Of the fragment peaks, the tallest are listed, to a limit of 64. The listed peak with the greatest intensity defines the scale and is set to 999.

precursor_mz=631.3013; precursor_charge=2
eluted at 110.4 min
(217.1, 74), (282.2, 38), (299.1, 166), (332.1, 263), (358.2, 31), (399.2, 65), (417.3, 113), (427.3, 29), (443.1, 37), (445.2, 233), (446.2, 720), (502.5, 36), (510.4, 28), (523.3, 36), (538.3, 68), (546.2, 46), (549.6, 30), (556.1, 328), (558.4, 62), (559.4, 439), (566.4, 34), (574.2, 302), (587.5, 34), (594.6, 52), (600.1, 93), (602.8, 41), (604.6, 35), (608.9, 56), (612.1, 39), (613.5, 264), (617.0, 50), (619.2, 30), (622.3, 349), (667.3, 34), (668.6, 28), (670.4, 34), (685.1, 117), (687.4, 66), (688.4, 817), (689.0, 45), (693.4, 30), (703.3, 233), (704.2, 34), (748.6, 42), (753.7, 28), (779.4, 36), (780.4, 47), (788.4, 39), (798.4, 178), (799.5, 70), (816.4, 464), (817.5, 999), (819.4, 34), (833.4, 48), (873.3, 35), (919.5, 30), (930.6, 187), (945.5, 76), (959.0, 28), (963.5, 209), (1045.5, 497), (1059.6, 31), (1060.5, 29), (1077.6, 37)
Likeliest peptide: TDDLEELFNR(+10) (prob. 0.99)
Molecular formula: C47[13C]6H82N10[15N]4O21
Monoisotopic mass: 1260.5862 Da
Error: +1.5 ppm
Backbone bonds with an ion: 8 of 9
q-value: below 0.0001
Species: Staphylococcus aureus
Residues the ladder does not order: T1-D2
Explained peaks:
(217.1, 74) [b2+], (282.2, 38) [y2-NH3+], (299.1, 166) [y2+], (332.1, 263) [b3+], (358.2, 31) [?], (399.2, 65) [?], (417.3, 113) [a4+], (427.3, 29) [b4-H2O+], (443.1, 37) [?], (445.2, 233) [b4+], (446.2, 720) [y3+], (502.5, 36) [?], (510.4, 28) [?], (523.3, 36) [y8++], (538.3, 68) [?], (546.2, 46) [a5+], (549.6, 30) [?], (556.1, 328) [?], (558.4, 62) [?], (559.4, 439) [y4+], (566.4, 34) [?], (574.2, 302) [b5+], (587.5, 34) [?], (594.6, 52) [?], (600.1, 93) [?], (602.8, 41) [?], (604.6, 35) [?], (608.9, 56) [?], (612.1, 39) [?], (613.5, 264) [?], (617.0, 50) [?], (619.2, 30) [?], (622.3, 349) [precursor-H2O++], (667.3, 34) [?], (668.6, 28) [?], (670.4, 34) [y5-H2O+], (685.1, 117) [?], (687.4, 66) [?], (688.4, 817) [y5+], (689.0, 45) [?], (693.4, 30) [?], (703.3, 233) [b6+], (704.2, 34) [b6+ 13C], (748.6, 42) [?], (753.7, 28) [?], (779.4, 36) [?], (780.4, 47) [?], (788.4, 39) [a7+], (798.4, 178) [b7-H2O+], (799.5, 70) [b7-H2O+ 13C], (816.4, 464) [b7+], (817.5, 999) [y6+], (819.4, 34) [?], (833.4, 48) [?], (873.3, 35) [?], (919.5, 30) [?], (930.6, 187) [y7+], (945.5, 76) [b8-H2O+], (959.0, 28) [?], (963.5, 209) [b8+], (1045.5, 497) [y8+], (1059.6, 31) [?], (1060.5, 29) [?], (1077.6, 37) [b9+]

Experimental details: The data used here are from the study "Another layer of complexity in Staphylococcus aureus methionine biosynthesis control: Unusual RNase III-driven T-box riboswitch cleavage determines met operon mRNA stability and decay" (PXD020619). The sample analysed here came from Staphylococcus aureus subsp. aureus str. Newman. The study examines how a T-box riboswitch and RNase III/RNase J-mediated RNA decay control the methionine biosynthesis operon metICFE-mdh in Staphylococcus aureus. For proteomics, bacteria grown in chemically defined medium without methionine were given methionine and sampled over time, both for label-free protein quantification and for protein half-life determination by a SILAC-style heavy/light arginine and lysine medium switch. The proteins were cleaved with trypsin. Fragmentation technique: CID. Fragment m/z values are accurate only to about 0.5.